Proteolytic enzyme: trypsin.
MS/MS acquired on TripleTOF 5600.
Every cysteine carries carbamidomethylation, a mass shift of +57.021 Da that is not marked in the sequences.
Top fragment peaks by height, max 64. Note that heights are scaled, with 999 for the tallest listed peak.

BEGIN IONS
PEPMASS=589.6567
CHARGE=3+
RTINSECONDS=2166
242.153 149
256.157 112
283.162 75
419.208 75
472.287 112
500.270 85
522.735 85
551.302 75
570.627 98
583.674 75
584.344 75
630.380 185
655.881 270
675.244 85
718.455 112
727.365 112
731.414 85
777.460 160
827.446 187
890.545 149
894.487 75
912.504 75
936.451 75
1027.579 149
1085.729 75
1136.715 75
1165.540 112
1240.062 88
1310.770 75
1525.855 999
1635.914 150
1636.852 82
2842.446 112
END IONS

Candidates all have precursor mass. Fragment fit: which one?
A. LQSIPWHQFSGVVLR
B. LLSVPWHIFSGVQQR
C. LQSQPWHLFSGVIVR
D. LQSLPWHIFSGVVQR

Best fit: C

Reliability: near certain, 99%
Peak labels: 242.153 [b(2)], 583.674 [p-H2O+++], 630.380 [y(6)], 655.881 [y(11)++], 777.460 [y(7)], 827.446 [y(14)++], 890.545 [y(8)], 1027.579 [y(9)], 1310.770 [y(11)], 1525.855 [y(13)], 1635.914 [y(14)-H2O], 1636.852 [y(14)-NH3]